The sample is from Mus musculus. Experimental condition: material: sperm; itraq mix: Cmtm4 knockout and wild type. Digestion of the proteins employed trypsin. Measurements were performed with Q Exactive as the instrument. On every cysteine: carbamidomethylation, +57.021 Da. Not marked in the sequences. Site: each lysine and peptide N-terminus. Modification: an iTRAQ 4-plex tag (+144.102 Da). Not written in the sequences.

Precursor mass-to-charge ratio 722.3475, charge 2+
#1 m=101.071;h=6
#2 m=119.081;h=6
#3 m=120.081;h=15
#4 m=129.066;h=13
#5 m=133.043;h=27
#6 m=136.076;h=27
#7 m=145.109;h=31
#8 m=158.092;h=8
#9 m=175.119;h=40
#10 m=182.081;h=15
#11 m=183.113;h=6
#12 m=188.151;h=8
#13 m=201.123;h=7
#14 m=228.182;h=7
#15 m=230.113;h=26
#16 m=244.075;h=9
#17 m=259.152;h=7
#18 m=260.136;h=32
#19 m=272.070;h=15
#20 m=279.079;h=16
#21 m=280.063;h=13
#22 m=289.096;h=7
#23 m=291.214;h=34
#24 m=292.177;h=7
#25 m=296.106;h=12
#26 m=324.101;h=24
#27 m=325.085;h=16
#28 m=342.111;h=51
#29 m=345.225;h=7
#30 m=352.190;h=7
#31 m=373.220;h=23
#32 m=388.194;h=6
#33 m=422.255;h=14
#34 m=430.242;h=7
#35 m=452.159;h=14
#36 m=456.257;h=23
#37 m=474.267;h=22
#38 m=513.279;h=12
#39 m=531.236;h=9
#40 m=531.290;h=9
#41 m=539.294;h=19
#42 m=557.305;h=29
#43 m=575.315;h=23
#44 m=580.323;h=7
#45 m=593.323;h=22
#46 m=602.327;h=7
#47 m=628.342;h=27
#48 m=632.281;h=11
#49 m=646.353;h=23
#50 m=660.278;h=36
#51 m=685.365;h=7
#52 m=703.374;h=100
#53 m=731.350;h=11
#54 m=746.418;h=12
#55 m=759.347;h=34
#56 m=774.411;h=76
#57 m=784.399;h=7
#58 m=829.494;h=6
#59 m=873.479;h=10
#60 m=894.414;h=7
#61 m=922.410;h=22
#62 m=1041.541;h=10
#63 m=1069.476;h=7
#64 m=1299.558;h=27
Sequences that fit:
#1 DLTTAGAVTQCY | 0.99
Calculated mass: 1442.6833 Da
Intensity explained: 57%
Cleavages seen: 10 of 11
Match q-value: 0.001
Precursor neutral mass: 1442.680 Da
Order taken from the database: T9-Q10
Matched peaks:
101.071 → Imm-Q
129.066 → int. AG
133.043 → Imm-C(cam)
136.076 → Imm-Y
145.109 → intact tag
182.081 → y1+
183.113 → int. VT-H2O
201.123 → int. VT
230.113 → int. TQ
260.136 → b1+
289.096 → int. QC
324.101 → y2-H2O+
342.111 → y2+
345.225 → a2+
373.220 → b2+
452.159 → y3-H2O+
456.257 → b3-H2O+
474.267 → b3+
557.305 → b4-H2O+
575.315 → b4+
628.342 → b5-H2O+
646.353 → b5+
685.365 → b6-H2O+
703.374 → b6+
746.418 → a7+
774.411 → b7+
873.479 → b8+